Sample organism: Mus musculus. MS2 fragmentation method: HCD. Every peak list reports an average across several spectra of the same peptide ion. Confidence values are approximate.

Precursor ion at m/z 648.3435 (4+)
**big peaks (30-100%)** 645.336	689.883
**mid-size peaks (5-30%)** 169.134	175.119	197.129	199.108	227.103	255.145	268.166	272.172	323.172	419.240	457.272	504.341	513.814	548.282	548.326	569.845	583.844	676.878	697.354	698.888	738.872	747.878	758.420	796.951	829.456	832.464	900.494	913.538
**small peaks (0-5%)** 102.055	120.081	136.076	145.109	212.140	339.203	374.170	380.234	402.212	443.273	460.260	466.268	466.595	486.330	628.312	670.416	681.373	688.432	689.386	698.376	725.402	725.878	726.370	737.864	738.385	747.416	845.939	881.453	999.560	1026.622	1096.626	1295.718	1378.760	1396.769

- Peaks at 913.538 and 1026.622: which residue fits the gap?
  The spacing of 113.084 matches leucine or isoleucine (L/I), whose residue mass is 113.084.

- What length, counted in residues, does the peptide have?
  21 residues.

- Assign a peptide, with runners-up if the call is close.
  (+144.10)-SK(+144.10)PSPQLS(+79.97)AETPVAALPEFPR, 0.99

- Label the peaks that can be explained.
  102.055: E immonium; 120.081: F immonium; 145.109: intact tag; 169.134: PV-28 internal; 175.119: y1; 197.129: PV internal; 199.108: TP internal; 227.103: PE internal; 255.145: y2-17; 268.166: PVA internal; 272.172: y2; 323.172: y5(2+); 339.203: PQL internal; 374.170: PEF internal; 402.212: y3-17; 419.240: y3; 457.272: b6(2+); 486.330: b2-18; 504.341: b2; 513.814: b7(2+); 548.282: y4; 548.326: b8-98(2+); 583.844: b9-98(2+); 628.312: y5-17; 645.336: y5; 670.416: b4-18; 697.354: b10(2+); 698.888: b11-98(2+); 738.872: b11-18(2+); 747.416: b12-98(2+); 747.878: b11(2+); 758.420: y6; 796.951: b13-98(2+); 829.456: y7; 832.464: b14-98(2+); 845.939: b13(2+); 881.453: b14(2+); 900.494: y8; 913.538: b6; 999.560: y9; 1026.622: b7; 1096.626: y10; 1295.718: b10-98; 1396.769: b11-98

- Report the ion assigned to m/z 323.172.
  The annotation at m/z 323.172 is y5(2+), which stands for the last 5 residues (PEFPR), charge 2+.

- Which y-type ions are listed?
  y1, y2, y3, y4, y5, y6, y7, y8, y9 and y10.

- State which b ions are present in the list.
  b2, b6, b7, b10, b11, b13 and b14.